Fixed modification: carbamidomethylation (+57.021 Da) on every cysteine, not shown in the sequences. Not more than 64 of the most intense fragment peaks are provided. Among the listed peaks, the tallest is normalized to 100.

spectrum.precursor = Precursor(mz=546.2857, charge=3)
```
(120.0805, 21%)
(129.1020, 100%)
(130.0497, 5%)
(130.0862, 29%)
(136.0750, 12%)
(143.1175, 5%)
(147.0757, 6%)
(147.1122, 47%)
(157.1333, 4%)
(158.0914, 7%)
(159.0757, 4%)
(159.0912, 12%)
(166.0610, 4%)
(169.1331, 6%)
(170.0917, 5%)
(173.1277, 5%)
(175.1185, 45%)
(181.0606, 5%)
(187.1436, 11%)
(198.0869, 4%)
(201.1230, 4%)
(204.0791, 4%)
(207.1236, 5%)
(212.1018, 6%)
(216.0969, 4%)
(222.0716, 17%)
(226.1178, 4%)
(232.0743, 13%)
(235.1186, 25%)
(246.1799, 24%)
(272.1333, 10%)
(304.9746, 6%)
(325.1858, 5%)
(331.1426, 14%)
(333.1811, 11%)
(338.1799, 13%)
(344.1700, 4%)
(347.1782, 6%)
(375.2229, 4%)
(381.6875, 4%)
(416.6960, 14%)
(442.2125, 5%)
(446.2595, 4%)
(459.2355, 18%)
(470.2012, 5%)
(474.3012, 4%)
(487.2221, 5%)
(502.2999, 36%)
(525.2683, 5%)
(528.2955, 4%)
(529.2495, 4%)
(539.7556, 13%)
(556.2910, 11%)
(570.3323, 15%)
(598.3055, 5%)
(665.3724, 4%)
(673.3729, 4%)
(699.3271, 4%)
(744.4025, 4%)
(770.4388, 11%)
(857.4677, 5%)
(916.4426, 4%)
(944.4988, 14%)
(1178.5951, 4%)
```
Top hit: KCAVPHSSPNLAEVK
Reliability: 99%
Modified residues: only the fixed ones
Formula: C70H117N21O22S
Monoisotopic mass: 1635.8403 Da
Share of listed intensity explained: 44%
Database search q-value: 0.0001
From protein: Protein deacetylase HDAC6 (Hdac6, Q9Z2V5)
Location: 36-50
Protein's organism: Mus musculus
Observed mass: 1635.835 Da
Labelled peaks:
- y1+, 147.1122
- y2+, 246.1799
- y3+, 375.2229
- y4+, 446.2595
- y7+, 770.4388
- y8+, 857.4677
- y9+, 944.4988
- b4+, 459.2355
- b5+, 556.2910
- b6++, 347.1782
- b10++, 539.7556
- y1-H2O+, 129.1020
- y1-NH3+, 130.0862
- b4-NH3+, 442.2125
- b7-H2O++, 381.6875
- a5+, 528.2955
- int(PNL), 325.1858
- int(CAV), 331.1426

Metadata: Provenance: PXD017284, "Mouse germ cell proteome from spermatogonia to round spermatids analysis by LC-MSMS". Species of origin: Mus musculus. Recorded for this sample: material: male germ cells; fraction: fraction 3. Protein cleavage by trypsin. MS/MS on Q Exactive HF, fragmentation by HCD.